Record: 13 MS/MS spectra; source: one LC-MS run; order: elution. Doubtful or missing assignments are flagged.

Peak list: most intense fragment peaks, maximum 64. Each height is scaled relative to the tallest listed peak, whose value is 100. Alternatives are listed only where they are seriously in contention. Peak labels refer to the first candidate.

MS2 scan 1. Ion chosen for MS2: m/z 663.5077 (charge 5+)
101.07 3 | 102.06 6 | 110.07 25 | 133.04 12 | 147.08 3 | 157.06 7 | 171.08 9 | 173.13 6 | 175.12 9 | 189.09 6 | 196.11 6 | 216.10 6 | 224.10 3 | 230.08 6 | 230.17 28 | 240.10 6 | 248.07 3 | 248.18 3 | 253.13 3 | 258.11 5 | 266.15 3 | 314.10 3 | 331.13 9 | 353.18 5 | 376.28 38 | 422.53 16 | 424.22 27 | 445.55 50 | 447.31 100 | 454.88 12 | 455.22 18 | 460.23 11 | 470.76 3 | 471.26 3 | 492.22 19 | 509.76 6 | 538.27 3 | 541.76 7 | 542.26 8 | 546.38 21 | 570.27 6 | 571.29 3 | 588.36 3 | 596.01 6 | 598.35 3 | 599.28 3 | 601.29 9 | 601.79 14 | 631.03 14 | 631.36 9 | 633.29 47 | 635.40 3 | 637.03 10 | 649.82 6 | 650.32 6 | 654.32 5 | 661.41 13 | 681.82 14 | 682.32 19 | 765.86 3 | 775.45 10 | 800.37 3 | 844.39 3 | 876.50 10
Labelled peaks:
- y1, 376.28
- y2, 447.31
- y3, 546.38
- y4, 661.41
- y5, 775.45
- y6, 876.50
- b3, 571.29
- b6^2+, 492.22
- b7^2+, 541.76
- b8^2+, 570.27
- b4-CH4SO, 654.32
- b10-H3PO4^2+, 633.29
- b11-H3PO4^2+, 681.82
- b13-H3PO4^2+, 765.86
- internal ST-H2O, 171.08
- internal ST, 189.09
- internal TN, 216.10
- internal ND, 230.08
- internal SC(cam), 248.07
- internal PPA, 266.15
- internal TND, 331.13
- internal PPAS, 353.18
- Q immonium, 101.07
- H immonium, 110.07
- C(cam) immonium, 133.04
- cleaved tag, 230.17
- b7^2+ M+1, 542.26
- b11-H3PO4^2+ M+1, 682.32
First choice: (tmt)-GM(ox)HM(ox)HQVGGS(ph)PPASSTSSC(cam)SLTNDVAK(tmt)
Estimated confidence: 98%
Runners-up: none in contention

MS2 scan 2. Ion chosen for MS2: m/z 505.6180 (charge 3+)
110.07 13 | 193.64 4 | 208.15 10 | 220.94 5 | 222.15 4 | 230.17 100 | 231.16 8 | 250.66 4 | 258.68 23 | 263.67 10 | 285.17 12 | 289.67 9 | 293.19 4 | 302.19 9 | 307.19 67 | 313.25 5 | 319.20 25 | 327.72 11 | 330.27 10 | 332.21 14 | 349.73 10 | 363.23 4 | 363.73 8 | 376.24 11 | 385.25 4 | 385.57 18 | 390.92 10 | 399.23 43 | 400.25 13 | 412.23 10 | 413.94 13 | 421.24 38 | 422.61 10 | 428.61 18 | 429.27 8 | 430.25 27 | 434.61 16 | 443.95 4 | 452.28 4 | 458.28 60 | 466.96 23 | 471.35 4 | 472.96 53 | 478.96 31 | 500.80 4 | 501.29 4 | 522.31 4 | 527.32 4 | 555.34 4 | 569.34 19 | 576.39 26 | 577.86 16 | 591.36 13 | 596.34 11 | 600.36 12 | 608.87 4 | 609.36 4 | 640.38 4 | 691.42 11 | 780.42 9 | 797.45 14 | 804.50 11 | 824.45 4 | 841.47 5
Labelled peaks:
- y3, 576.39
- y4, 691.42
- y5, 804.50
- b1^2+, 193.64
- b2^2+, 222.15
- b3-NH3, 527.32
- b3-H2O^2+, 263.67
- b4-H3PO4^2+, 307.19
- b5-H3PO4^2+, 363.73
- b6-H3PO4, 841.47
- b6-H3PO4^2+, 421.24
- precursor-H3PO4^3+, 472.96
- cleaved tag, 230.17
First choice: (tmt)-RGTS(ph)LDK(tmt)IS
Estimated confidence: 60%
Runners-up: (tmt)-RGT(ph)SLDK(tmt)IS, 40%
The site of the modification is ambiguous.

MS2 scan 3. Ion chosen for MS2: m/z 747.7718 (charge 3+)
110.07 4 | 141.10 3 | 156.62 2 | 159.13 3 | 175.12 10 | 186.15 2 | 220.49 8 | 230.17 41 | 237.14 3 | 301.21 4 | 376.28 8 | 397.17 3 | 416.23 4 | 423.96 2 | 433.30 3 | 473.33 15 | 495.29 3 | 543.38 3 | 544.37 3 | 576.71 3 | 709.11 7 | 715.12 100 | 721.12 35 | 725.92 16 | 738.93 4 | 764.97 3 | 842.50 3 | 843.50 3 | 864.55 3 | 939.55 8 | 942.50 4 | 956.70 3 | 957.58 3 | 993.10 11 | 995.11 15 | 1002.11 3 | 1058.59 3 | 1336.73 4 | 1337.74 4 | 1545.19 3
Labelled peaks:
- y1, 376.28
- y2, 473.33
- y3, 544.37
- y6^2+, 543.38
- b1, 301.21
- b2, 416.23
- b5^2+, 495.29
- y10-H3PO4^2+, 864.55
- b4-NH3, 843.50
- b6-H3PO4, 1058.59
- b8-H3PO4^2+, 764.97
- precursor-H3PO4^3+, 715.12
- cleaved tag, 230.17
First choice: (tmt)-ADSK(tmt)ES(ph)LK(tmt)AAPK(tmt)
Estimated confidence: 95%
Runners-up: none in contention

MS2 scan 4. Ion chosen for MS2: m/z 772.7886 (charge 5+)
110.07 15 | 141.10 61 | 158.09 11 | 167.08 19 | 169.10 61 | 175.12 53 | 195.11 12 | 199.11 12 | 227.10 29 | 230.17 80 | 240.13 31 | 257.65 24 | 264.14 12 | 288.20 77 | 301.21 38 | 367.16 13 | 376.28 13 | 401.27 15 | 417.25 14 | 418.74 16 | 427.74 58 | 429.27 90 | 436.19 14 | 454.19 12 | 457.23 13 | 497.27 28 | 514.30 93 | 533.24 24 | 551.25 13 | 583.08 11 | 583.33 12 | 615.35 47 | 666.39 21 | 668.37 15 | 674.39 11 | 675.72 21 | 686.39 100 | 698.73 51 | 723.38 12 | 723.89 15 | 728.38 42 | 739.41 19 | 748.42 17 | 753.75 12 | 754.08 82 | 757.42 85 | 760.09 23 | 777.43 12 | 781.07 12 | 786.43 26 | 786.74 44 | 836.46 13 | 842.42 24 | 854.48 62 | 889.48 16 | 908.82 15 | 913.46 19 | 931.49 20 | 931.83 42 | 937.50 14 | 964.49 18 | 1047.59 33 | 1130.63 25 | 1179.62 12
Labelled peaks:
- y1, 175.12
- y2, 288.20
- y3, 417.25
- y4, 514.30
- y4^2+, 257.65
- y5, 615.35
- y6, 686.39
- y7, 757.42
- y8, 854.48
- y8^2+, 427.74
- b1, 301.21
- b2, 429.27
- b5, 728.38
- b6, 842.42
- b7, 913.46
- b11^2+, 777.43
- b13^3+, 675.72
- y1-NH3, 158.09
- y4-NH3, 497.27
- y6-H2O, 668.37
- y7-H2O, 739.41
- y8-H2O, 836.46
- y8-H2O^2+, 418.74
- b14-H3PO4^2+, 1047.59
- b16-H2O^2+, 1179.62
- a2, 401.27
- internal AP-CO, 141.10
- internal AP, 169.10
- internal PP, 195.11
- internal TP, 199.11
- internal PE, 227.10
- internal PAA, 240.13
- internal PPDG, 367.16
- cleaved tag, 230.17
First choice: (tmt)-AQPSDNAPEK(tmt)GNK(tmt)S(ph)PSPPPDGS(ph)PAATPEIR
Estimated confidence: 45%
Runners-up: (tmt)-AQPSDNAPEK(tmt)GNK(tmt)S(ph)PS(ph)PPPDGSPAATPEIR, 40%; (tmt)-AQPSDNAPEK(tmt)GNK(tmt)SPS(ph)PPPDGS(ph)PAATPEIR, 10%
The site of the modification is ambiguous.

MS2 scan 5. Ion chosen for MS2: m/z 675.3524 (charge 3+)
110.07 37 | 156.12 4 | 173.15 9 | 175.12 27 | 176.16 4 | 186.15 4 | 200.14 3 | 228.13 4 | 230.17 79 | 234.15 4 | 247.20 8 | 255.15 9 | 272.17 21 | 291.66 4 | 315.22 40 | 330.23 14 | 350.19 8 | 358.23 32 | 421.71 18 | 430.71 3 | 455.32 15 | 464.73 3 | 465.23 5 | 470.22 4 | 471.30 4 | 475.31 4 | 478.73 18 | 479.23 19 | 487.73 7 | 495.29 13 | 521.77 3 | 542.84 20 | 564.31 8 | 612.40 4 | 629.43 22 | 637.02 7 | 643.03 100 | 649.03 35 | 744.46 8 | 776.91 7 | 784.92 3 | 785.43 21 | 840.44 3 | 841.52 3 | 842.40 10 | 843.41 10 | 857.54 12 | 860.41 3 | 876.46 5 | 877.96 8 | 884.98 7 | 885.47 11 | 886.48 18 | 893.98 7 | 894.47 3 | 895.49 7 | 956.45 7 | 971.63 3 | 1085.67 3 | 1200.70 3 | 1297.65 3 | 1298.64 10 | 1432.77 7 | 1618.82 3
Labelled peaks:
- y1, 175.12
- y2, 272.17
- y3, 629.43
- y3^2+, 315.22
- y4, 744.46
- y5, 857.54
- y7^2+, 542.84
- b1, 358.23
- b2, 495.29
- y2-NH3, 255.15
- y3-NH3, 612.40
- y11-H3PO4^2+, 784.92
- b3-H3PO4, 564.31
- b5-H3PO4, 842.40
- b5-H3PO4^2+, 421.71
- b6-H3PO4, 956.45
- b6-H3PO4^2+, 478.73
- b9-H3PO4, 1297.65
- a1, 330.23
- internal NI-CO, 200.14
- internal NI, 228.13
- internal K(tmt)P, 455.32
- H immonium, 110.07
- cleaved tag, 230.17
- b6-H3PO4^2+ M+1, 479.23
- b5-H3PO4 M+1, 843.41
First choice: (tmt)-QHS(ph)YDNILDK(tmt)PR
Estimated confidence: 99%
Runners-up: none in contention

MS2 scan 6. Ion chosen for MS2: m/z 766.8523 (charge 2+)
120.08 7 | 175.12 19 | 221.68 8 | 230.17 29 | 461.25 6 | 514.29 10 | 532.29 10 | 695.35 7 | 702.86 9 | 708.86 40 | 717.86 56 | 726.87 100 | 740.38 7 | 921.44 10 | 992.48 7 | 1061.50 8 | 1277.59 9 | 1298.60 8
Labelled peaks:
- y1, 175.12
- y4, 461.25
- y6, 695.35
- y8, 921.44
- y9, 992.48
- y10-H3PO4, 1061.50
- b4-H3PO4, 514.29
- b6-H3PO4, 740.38
- precursor-H3PO4^2+, 717.86
- F immonium, 120.08
- cleaved tag, 230.17
First choice: (tmt)-GSS(ph)APEFSQGTR
Estimated confidence: 85%
Runners-up: (tmt)-GS(ph)SAPEFSQGTR, 15%
The site of the modification is ambiguous.

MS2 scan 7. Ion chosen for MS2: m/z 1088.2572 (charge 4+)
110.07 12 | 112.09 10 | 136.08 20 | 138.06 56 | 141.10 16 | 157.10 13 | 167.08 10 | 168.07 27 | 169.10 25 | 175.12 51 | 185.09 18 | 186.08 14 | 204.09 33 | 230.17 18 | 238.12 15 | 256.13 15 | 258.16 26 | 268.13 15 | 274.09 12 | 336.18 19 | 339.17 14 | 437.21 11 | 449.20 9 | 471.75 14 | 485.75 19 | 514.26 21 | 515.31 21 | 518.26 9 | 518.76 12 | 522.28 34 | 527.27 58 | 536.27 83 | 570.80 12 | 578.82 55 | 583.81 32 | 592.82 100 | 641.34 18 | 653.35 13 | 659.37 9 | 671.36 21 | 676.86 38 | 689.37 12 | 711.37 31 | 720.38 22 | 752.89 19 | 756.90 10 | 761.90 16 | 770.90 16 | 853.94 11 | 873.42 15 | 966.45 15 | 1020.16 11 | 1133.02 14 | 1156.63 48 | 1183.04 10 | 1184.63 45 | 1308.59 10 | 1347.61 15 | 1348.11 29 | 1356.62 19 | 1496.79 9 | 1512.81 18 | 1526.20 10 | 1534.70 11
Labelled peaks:
- y1, 175.12
- y4, 515.31
- y4^2+, 258.16
- b4, 659.37
- b7^2+, 485.75
- b8^2+, 536.27
- b9, 1184.63
- b9^2+, 592.82
- b10^2+, 641.34
- b11^2+, 676.86
- b12^2+, 720.38
- b13^2+, 770.90
- y6-H3PO4, 671.36
- y6-H3PO4^2+, 336.18
- y8-H3PO4, 873.42
- y8-H3PO4^2+, 437.21
- y18-H3PO4^2+, 966.45
- y23-H3PO4^2+, 1183.04
- y26-H3PO4^2+, 1356.62
- y30-H3PO4^2+, 1534.70
- b8-H2O^2+, 527.27
- b9-H2O^2+, 583.81
- b12-H2O^2+, 711.37
- b13-H2O^2+, 761.90
- b15-H2O^2+, 853.94
- a9, 1156.63
- internal PA-CO, 141.10
- internal PS-CO, 157.10
- internal PS-H2O, 167.08
- internal PA, 169.10
- internal PS, 185.09
- internal PAS-H2O, 238.12
- internal PAS, 256.13
- internal TPSY, 449.20
- H immonium, 110.07
- R-NH3 immonium, 112.09
- Y immonium, 136.08
- cleaved tag, 230.17
First choice: (tmt)-SRGEHSSTLPASTPSYTSGTSPTSLSSLEEDSDSS(ph)PSRR
Estimated confidence: 75%
Runners-up: (tmt)-SRGEHSSTLPASTPSYTSGTSPTSLSSLEEDSDS(ph)SPSRR, 10%; something unlisted, 15%
The site of the modification is ambiguous.

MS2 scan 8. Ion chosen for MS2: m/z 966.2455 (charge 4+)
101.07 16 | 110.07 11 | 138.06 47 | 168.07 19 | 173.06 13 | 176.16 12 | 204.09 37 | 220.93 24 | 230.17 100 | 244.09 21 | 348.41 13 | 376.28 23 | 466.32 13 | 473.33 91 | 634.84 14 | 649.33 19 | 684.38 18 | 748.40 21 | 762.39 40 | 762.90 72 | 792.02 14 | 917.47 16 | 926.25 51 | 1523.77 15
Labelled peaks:
- y1, 376.28
- y2, 473.33
- y4^2+, 466.32
- b11, 1523.77
- b11^2+, 762.39
- Q immonium, 101.07
- cleaved tag, 230.17
- b11^2+ M+1, 762.90
First choice: (tmt)-QEVREPAPC(cam)VQPPT(ph)VEANAM(ox)QTGDK(tmt)TPK(tmt)
Estimated confidence: 25%
Runners-up: (tmt)-QEVREPAPC(cam)VQPPTVEANAM(ox)QT(ph)GDK(tmt)TPK(tmt), 20%; (tmt)-QEVREPAPC(cam)VQPPTVEANAM(ox)QTGDK(tmt)T(ph)PK(tmt), 15%; something unlisted, 40%
The site of the modification is ambiguous.

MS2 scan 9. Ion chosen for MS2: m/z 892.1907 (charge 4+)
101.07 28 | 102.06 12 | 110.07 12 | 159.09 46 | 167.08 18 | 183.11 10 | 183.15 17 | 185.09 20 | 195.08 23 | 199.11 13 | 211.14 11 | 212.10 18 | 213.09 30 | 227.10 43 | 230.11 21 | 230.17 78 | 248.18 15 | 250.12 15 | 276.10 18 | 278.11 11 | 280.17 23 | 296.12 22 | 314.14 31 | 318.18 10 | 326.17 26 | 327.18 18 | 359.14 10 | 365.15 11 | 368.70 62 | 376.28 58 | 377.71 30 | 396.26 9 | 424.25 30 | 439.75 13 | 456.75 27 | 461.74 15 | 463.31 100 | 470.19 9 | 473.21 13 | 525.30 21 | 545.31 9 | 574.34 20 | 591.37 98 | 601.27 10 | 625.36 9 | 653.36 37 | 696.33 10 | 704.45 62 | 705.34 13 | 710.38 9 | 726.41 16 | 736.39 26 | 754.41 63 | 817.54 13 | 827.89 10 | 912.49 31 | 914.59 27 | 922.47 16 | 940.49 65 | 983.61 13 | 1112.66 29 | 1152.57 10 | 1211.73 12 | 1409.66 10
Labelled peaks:
- y1, 376.28
- y2, 463.31
- y3, 591.37
- y4, 704.45
- y5, 817.54
- y6, 914.59
- b2, 424.25
- b3, 525.30
- b4, 653.36
- b4^2+, 327.18
- b5, 754.41
- b5^2+, 377.71
- b6, 940.49
- b8, 1152.57
- y3-NH3, 574.34
- y7-H3PO4, 983.61
- y8-H3PO4, 1112.66
- y9-H3PO4, 1211.73
- y10-H2O^2+, 710.38
- b4-H2O^2+, 318.18
- b5-H2O, 736.39
- b5-H2O^2+, 368.70
- b6-H2O, 922.47
- b6-H2O^2+, 461.74
- b11-H2O, 1409.66
- b11-H2O^2+, 705.34
- a2, 396.26
- a4, 625.36
- a5, 726.41
- a6, 912.49
- internal SP-H2O, 167.08
- internal PL-CO, 183.15
- internal SP, 185.09
- internal PE-CO, 199.11
- internal PL, 211.14
- internal TQ-H2O, 212.10
- internal PD, 213.09
- internal PE, 227.10
- internal TQ, 230.11
- internal M(ox)Q, 276.10
- internal PDT-H2O, 296.12
- internal PDT, 314.14
- internal PEV, 326.17
- internal PEVM(ox), 473.21
- internal PEVM(ox)Q, 601.27
- Q immonium, 101.07
- E immonium, 102.06
- H immonium, 110.07
- W immonium, 159.09
- cleaved tag, 230.17
First choice: (tmt)-GHTQTWPDTSSPEVM(ox)QTQVES(ph)PLLQSK(tmt)
Estimated confidence: 65%
Runners-up: (tmt)-GHTQTWPDTSS(ph)PEVM(ox)QTQVESPLLQSK(tmt), 20%; (tmt)-GHTQTWPDTS(ph)SPEVM(ox)QTQVESPLLQSK(tmt), 5%; (tmt)-GHTQTWPDT(ph)SSPEVM(ox)QTQVESPLLQSK(tmt), 5%
The site of the modification is ambiguous.

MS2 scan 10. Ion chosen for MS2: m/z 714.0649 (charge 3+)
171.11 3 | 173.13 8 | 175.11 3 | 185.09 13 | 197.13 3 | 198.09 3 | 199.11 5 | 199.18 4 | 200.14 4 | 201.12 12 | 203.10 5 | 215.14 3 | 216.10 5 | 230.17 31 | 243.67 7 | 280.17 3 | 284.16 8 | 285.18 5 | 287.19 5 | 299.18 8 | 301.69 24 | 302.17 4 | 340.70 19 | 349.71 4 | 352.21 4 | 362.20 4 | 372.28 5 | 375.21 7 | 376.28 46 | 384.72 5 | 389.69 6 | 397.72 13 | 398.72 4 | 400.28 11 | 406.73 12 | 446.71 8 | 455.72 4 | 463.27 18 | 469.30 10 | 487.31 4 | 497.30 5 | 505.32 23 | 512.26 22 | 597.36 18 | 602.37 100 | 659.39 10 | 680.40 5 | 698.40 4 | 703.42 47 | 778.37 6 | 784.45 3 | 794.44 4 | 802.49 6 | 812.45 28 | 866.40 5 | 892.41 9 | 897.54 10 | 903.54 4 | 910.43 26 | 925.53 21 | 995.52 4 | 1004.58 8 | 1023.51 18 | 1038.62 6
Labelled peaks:
- y1, 376.28
- y2, 505.32
- y3, 602.37
- y3^2+, 301.69
- y4, 703.42
- y4^2+, 352.21
- y5, 802.49
- y6, 903.54
- y7, 1004.58
- b1, 287.19
- b2, 400.28
- b6, 910.43
- b7, 1023.51
- y2-H2O, 487.31
- b3-H3PO4, 469.30
- b4-H3PO4, 597.36
- b5-H3PO4, 698.40
- b5-H2O, 778.37
- b6-H3PO4, 812.45
- b6-H2O, 892.41
- b7-H3PO4, 925.53
- b8-H3PO4, 1038.62
- a2, 372.28
- a7, 995.52
- internal TP-CO, 171.11
- internal TV-CO, 173.13
- internal TT-CO, 175.11
- internal TT-H2O, 185.09
- internal IT-H2O, 197.13
- internal TN-H2O, 198.09
- internal TP, 199.11
- internal TV, 201.12
- internal TT, 203.10
- internal IT, 215.14
- internal TN, 216.10
- internal TTV-H2O, 284.16
- internal TTV, 302.17
- cleaved tag, 230.17
First choice: (tmt)-GIS(ph)QTNLITTVTPEK(tmt)
Estimated confidence: 99%
Runners-up: none in contention

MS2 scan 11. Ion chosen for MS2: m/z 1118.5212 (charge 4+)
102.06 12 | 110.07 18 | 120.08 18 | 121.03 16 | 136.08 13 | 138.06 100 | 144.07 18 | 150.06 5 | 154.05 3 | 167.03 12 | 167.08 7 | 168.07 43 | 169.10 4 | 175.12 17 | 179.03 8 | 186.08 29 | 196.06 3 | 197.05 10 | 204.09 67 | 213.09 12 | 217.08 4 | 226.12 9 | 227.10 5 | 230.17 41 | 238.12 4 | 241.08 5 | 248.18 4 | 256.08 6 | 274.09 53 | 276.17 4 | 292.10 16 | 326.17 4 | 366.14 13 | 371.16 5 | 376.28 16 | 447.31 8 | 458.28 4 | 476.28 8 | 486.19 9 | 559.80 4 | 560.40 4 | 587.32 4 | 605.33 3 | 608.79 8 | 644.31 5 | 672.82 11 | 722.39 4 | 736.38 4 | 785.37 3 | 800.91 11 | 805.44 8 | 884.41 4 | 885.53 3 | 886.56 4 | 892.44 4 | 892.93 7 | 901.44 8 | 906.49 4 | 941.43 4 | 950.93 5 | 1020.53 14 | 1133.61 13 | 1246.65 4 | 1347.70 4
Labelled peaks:
- y1, 175.12
- y2, 276.17
- y4, 476.28
- y5, 605.33
- y7, 805.44
- y8, 906.49
- y9, 1020.53
- y10, 1133.61
- y12, 1347.70
- b6^2+, 608.79
- b7^2+, 644.31
- b8^2+, 672.82
- b10^2+, 785.37
- b6-H3PO4^2+, 559.80
- b8-H3PO4, 1246.65
- b10-H3PO4^2+, 736.38
- b11-H3PO4^2+, 800.91
- b12-H2O^2+, 884.41
- b13-H3PO4^2+, 901.44
- b13-H2O^2+, 941.43
- internal AGP, 226.12
- internal PSAD, 371.16
- internal PSADD, 486.19
- E immonium, 102.06
- F immonium, 120.08
- cleaved tag, 230.17
First choice: (tmt)-K(tmt)SMS(ph)EDAGPQESNPSADDFTSESTSDVLNTSLETVTR
Estimated confidence: 60%
Runners-up: (tmt)-K(tmt)S(ph)MSEDAGPQESNPSADDFTSESTSDVLNTSLETVTR, 30%
The site of the modification is ambiguous.

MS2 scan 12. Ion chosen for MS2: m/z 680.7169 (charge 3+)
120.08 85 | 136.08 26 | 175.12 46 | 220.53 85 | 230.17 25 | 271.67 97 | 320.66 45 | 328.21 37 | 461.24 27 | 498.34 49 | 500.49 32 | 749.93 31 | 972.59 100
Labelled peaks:
- y1, 175.12
- y4, 498.34
- y8, 972.59
- b3^2+, 320.66
- b6^2+, 461.24
- b3-H3PO4^2+, 271.67
- b4-H3PO4^2+, 328.21
- F immonium, 120.08
- Y immonium, 136.08
- cleaved tag, 230.17
First choice: (tmt)-SRS(ph)LPAFPTYLPLIR
Estimated confidence: 65%
Runners-up: (tmt)-S(ph)RSLPAFPTYLPLIR, 25%
The site of the modification is ambiguous.

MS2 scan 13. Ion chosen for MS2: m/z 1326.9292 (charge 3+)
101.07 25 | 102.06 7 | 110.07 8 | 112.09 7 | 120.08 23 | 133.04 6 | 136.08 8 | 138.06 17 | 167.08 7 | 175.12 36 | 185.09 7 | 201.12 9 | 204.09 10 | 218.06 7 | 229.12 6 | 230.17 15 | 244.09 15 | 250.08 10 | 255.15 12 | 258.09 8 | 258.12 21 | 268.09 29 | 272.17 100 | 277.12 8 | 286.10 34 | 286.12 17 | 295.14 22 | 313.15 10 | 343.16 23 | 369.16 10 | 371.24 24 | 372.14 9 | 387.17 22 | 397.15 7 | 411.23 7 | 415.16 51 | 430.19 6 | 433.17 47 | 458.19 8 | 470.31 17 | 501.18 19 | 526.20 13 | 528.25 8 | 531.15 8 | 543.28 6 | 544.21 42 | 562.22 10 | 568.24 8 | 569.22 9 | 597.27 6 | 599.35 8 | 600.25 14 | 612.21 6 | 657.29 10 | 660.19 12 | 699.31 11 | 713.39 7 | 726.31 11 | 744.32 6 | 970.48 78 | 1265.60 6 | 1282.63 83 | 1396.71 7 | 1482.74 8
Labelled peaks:
- y1, 175.12
- y2, 272.17
- y3, 371.24
- y4, 470.31
- y5, 599.35
- y6, 713.39
- y8, 970.48
- y11, 1282.63
- y13, 1482.74
- b4, 531.15
- b5, 660.19
- y2-NH3, 255.15
- y11-NH3, 1265.60
- b3-H3PO4, 286.10
- b4-H3PO4, 433.17
- b5-H3PO4, 562.22
- a1, 102.06
- internal PS-H2O, 167.08
- internal PS, 185.09
- internal LS, 201.12
- internal GC(cam), 218.06
- internal DL, 229.12
- internal QD, 244.09
- internal PC(cam), 258.09
- internal FE, 277.12
- internal PSQ-H2O, 295.14
- internal PSQ, 313.15
- internal VQD, 343.16
- internal PC(cam)N, 372.14
- internal SVQD, 430.19
- internal DLND, 458.19
- internal PC(cam)NE, 501.18
- internal PC(cam)NEV, 600.25
- internal PC(cam)NEVV, 699.31
- Q immonium, 101.07
- R-NH3 immonium, 112.09
- F immonium, 120.08
- C(cam) immonium, 133.04
- Y immonium, 136.08
First choice: (ac)-SSS(ph)FELSVQDLNDLLSDGSGC(cam)YSLPSQPC(cam)NEVVPR
Estimated confidence: 35%
Runners-up: (ac)-S(ph)SSFELSVQDLNDLLSDGSGC(cam)YSLPSQPC(cam)NEVVPR, 25%; (ac)-SS(ph)SFELSVQDLNDLLSDGSGC(cam)YSLPSQPC(cam)NEVVPR, 25%
The site of the modification is ambiguous.

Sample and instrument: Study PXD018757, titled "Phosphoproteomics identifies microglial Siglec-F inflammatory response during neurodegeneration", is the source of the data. Source organism: Mus musculus. The sample: method: TMT labelled, phosphopeptide enrichment, LC-MS/MS. Proteins were subjected to digestion with trypsin. Fragmented by HCD.